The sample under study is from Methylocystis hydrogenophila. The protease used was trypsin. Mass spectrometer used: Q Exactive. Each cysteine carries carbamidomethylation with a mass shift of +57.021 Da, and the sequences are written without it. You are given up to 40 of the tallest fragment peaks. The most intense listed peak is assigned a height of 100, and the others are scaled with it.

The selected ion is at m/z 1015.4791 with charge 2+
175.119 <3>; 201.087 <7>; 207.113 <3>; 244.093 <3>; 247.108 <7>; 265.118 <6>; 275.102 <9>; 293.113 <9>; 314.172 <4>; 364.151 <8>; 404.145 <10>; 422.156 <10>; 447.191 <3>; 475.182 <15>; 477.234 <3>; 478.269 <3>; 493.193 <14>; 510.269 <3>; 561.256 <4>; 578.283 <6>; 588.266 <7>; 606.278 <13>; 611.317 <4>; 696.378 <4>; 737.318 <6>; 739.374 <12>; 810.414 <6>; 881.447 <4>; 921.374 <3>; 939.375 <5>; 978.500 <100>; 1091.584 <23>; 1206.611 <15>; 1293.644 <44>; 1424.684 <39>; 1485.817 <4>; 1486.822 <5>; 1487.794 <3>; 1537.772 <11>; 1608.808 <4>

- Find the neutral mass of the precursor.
  Using (m/z − 1.00728) × 2, the mass is 2028.944 Da.

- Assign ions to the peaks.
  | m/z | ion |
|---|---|
| 175.119 | y1 +R |
| 510.269 | y4 +SFT |
| 611.317 | y5 +T |
| 739.374 | y7 +GA |
| 810.414 | y8 +A |
| 881.447 | y9 +A |
| 978.500 | y10 +P |
| 1091.584 | y11 +L |
| 1206.611 | y12 +D |
| 1293.644 | y13 +S |
| 1424.684 | y14 +M |
| 1537.772 | y15 +L |
| 1608.808 | y16 +A |
| 293.113 | b2 +EY |
| 422.156 | b3 +E |
| 493.193 | b4 +A |
| 606.278 | b5 +L |
| 737.318 | b6 +M |
| 939.375 | b8 +SD |
| 275.102 | b2-H2O |
| 404.145 | b3-H2O |
| 475.182 | b4-H2O |
| 588.266 | b5-H2O |
| 921.374 | b8-H2O |
| 265.118 | a2 |
| 578.283 | a5 |
| 201.087 | internal EA |
| 314.172 | internal EAL |
| 364.151 | internal YEA |
| 447.191 | internal LMSD |
| 477.234 | internal YEAL |

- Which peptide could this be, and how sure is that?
  EYEALMSDLPAAGATSFTR (confident)

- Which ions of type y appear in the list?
  y1, y4, y5, y7, y8, y9, y10, y11, y12, y13, y14, y15 and y16.

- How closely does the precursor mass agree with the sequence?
  From the calculated m/z, 1015.4804, an error of -1.3 ppm follows.

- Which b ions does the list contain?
  b2, b3, b4, b5, b6 and b8.

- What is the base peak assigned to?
  The signal at m/z 978.500 is annotated y10: the last 10 residues (PAAGATSFTR), charge 1+.